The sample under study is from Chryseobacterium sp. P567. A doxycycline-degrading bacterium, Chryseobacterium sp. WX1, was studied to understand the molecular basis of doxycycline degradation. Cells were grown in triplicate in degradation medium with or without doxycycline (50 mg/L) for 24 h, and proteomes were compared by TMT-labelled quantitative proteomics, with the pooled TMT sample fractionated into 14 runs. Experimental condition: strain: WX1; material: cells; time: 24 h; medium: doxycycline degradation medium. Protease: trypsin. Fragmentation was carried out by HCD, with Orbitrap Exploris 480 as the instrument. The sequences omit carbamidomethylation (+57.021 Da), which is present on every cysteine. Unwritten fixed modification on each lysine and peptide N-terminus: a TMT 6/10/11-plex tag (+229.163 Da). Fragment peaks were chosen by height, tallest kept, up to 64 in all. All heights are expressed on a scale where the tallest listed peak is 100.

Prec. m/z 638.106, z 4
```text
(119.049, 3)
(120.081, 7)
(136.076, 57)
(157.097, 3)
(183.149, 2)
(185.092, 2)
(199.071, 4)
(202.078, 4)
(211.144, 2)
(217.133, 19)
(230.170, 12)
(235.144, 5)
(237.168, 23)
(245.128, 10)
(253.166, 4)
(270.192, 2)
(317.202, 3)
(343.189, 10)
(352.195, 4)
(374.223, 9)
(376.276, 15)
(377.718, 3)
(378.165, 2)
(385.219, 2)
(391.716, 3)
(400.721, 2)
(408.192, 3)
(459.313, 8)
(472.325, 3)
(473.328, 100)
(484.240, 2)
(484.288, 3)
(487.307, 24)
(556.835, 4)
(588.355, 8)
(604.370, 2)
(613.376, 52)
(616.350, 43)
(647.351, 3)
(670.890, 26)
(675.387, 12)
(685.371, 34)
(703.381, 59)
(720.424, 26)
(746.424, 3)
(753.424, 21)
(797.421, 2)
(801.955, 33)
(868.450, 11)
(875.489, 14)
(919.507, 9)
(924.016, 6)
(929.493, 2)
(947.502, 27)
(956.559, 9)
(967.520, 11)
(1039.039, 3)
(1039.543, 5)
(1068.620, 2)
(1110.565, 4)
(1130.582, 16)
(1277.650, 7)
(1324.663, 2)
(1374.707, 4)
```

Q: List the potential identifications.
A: SGIESPFYVDLRPLASDPK
Match confidence: confident
Also possible: none

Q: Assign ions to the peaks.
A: 376.276 -> y1; 473.328 -> y2; 237.168 -> y2++; 588.355 -> y3; 675.387 -> y4; 746.424 -> y5; 956.559 -> y7; 556.835 -> y8++; 613.376 -> y9++; 670.890 -> y10++; 720.424 -> y11++; 801.955 -> y12++; 875.489 -> y13++; 924.016 -> y14++; 317.202 -> b1; 374.223 -> b2; 487.307 -> b3; 616.350 -> b4; 703.381 -> b5; 947.502 -> b7; 1110.565 -> b8; 1324.663 -> b10; 797.421 -> b12++; 1039.039 -> b17++; 604.370 -> y9-H2O++; 685.371 -> b5-H2O; 929.493 -> b7-H2O; 459.313 -> a3; 919.507 -> a7; 157.097 -> int(SP-CO); 183.149 -> int(PL-CO); 185.092 -> int(SP); 211.144 -> int(PL); 217.133 -> int(PF-CO); 245.128 -> int(PF); 270.192 -> int(LR); 378.165 -> int(YVD); 385.219 -> int(DLR); 408.192 -> int(PFY); 484.240 -> int(PLASD); 484.288 -> int(VDLR); 120.081 -> imm(F); 136.076 -> imm(Y); 230.170 -> intact tag; 1039.543 -> b17++ iso1

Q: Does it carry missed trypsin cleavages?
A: No.